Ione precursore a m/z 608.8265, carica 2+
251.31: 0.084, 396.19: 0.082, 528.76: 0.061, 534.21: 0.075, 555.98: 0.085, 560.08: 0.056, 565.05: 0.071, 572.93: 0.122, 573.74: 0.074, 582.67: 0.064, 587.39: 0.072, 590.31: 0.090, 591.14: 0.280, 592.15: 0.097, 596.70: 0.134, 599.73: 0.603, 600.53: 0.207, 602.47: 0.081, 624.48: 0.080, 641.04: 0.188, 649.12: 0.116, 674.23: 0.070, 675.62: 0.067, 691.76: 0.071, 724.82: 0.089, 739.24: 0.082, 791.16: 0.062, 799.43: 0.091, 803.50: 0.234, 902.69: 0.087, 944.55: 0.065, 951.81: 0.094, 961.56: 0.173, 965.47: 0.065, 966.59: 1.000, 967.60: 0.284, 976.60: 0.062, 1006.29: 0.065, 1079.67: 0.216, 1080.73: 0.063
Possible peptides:
* HIYFITGETK[Label:13C(6)15N(2)] [99%]
PTMs: a heavy SILAC label on K10
Calculated mass: 1215.6379 Da
Precursor mass error: +0.4 ppm
Explained intensity: 50%
Cleavages seen: 4 of 9
Protein: Heat shock protein HSP 90-alpha (Hsp90aa1, P07901)
Stretches of unproven order: F4-E8, T9-K10
Peak assignments: b2 at 251.31 | b3-H2O at 396.19 | parent-H2O(2+) at 599.73 | y7 at 803.50 | b8-NH3 at 944.55 | b8 at 961.56 | y8 at 966.59 | y8 isotope at 967.60 | y9 at 1079.67 | y9 isotope at 1080.73

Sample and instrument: The specimen is from Mus musculus. Recorded for this sample: strain: MIN6; material: cell lysate; treatment: RNA pull-down; bait: Pax6os1 (heavy) mixed with Slc16a1 3' UTR control (light). Protease used: trypsin. Instrument = Orbitrap Fusion; fragmentation = CID. Fragment tolerance: 0.5 m/z.